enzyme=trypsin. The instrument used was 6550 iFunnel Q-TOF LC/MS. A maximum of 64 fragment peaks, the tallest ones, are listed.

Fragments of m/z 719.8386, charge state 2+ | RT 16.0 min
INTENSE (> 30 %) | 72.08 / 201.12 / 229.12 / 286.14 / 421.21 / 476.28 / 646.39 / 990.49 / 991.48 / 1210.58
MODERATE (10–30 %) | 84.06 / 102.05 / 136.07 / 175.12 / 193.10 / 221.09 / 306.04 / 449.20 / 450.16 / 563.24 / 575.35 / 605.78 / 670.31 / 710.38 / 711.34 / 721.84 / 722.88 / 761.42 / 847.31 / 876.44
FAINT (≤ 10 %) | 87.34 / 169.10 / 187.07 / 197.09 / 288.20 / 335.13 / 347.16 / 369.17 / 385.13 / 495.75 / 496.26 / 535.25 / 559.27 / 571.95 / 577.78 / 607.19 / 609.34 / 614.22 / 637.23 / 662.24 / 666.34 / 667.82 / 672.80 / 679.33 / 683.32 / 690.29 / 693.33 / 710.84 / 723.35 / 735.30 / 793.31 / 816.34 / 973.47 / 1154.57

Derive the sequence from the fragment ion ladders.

The precursor m/z of 719.8386 at charge 2+ translates to a neutral mass of 1437.663 Da.

Here is the y series, read from the C-terminus and starting from water plus a proton (19.018):
y1 175.12: +156.10 = R
y2 288.20: +113.08 = L/I
y4 476.28: +188.08 = a gap consistent with G + M, or S + T
y5 575.35: +99.07 = V
y6 646.39: +71.04 = A
y7 761.42: +115.03 = D
y8 876.44: +115.02 = D
y9 990.49: +114.05 = N
y11 1210.58: +220.09 = a gap consistent with G + Y
From the final y ion to the full peptide (MH+): 228.09 = a gap consistent with M + P, or N + N

Stepping through the b ions from the N-terminus, beginning from a proton (1.007):
b2 229.12: +228.11 = a gap consistent with D + L/I, or E + V, or M + P
b3 286.14: +57.02 = G
b4 449.20: +163.06 = Y
b5 563.24: +114.04 = N
b7 793.31: +230.07 = possibly D + D

These singly charged ions give only part of the sequence: [228.11 Da]GYNDDAV[188.08 Da]LR. L stands for leucine or isoleucine, which have the same mass.

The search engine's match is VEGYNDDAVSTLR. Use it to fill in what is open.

VE weighs 228.111, for the gap of 228.11.
ST weighs 188.080, for the gap of 188.08.
Whole peptide: calculated 1437.674 Da, measured 1437.663.

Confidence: 99%
Marked peaks: 201.12 (a2), 476.28 (y4), 229.12 (b2), 72.08 (imm V), 1210.58 (y11), 421.21 (a4), 286.14 (b3), 646.39 (y6), 990.49 (y9), 876.44 (y8), 670.31 (y12 2+), 175.12 (y1), 575.35 (y5), 136.07 (imm Y), 761.42 (y7), 847.31 (b8-NH3), 221.09 (int GY), 102.05 (imm E), 193.10 (int GY-CO), 605.78 (y11 2+), 449.20 (b4), 563.24 (b5), 711.34 (precursor-NH3 2+), 710.84 (precursor-H2O 2+), 495.75 (y9 2+), 793.31 (b7), 187.07 (int EG), 973.47 (y9-NH3), 335.13 (int GYN), 288.20 (y2), 535.25 (a5)